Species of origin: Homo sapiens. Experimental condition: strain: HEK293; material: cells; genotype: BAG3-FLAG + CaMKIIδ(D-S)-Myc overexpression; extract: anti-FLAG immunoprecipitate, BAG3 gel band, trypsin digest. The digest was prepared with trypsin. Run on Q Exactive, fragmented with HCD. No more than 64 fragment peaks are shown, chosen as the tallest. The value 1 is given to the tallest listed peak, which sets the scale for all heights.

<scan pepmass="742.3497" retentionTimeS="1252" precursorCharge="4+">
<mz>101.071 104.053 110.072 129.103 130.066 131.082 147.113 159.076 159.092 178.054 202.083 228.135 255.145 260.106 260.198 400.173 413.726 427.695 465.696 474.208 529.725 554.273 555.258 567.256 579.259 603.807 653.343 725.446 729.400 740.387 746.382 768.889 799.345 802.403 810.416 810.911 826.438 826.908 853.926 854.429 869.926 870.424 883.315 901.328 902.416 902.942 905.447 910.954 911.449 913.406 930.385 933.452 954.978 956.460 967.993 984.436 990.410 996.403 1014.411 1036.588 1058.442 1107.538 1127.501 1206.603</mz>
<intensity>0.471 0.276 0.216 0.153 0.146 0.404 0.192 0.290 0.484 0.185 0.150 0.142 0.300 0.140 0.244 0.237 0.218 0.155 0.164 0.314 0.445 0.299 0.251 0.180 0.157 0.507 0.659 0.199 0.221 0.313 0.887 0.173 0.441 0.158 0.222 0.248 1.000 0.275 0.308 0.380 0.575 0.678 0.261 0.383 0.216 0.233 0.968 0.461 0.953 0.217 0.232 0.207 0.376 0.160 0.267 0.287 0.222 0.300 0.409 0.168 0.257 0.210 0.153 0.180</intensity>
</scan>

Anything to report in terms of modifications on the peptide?
Yes, report oxidation on M8 and deamidation on N15.

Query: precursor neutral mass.
Mass (neutral) 2965.370 Da, computed as (m/z − 1.00728) × 4.

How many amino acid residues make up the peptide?
Its length is 28 residues.

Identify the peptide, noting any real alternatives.
  SAATHSPM[Oxidation]MQVASGN[Deamidated]GDRDPLPPGWEIK, 90%

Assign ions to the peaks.
826.438	y7
905.447	y17²⁺
870.424	y16²⁺ iso1
869.926	y16²⁺
159.092	Imm-W
101.071	Imm-Q
529.725	b10²⁺
799.345	b8
131.082	a2
954.978	y18²⁺
740.387	y13²⁺
159.076	b2
104.053	Imm-M
1058.442	b10
555.258	b6
260.198	y2
400.173	b8²⁺
930.385	b9
729.400	y6
413.726	y7²⁺
110.072	Imm-H
147.113	y1
567.256	int(PPGWE)
1036.588	y9
465.696	b9²⁺
579.259	b11²⁺
129.103	y1-H2O
228.135	int(QV)
260.106	int(MQ)

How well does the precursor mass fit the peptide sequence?
Calc. m/z 742.3497, error 0.0 ppm.

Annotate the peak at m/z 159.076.
Ion: b2. m/z: 159.076. Corresponds to the first 2 residues (SA), charge 1+.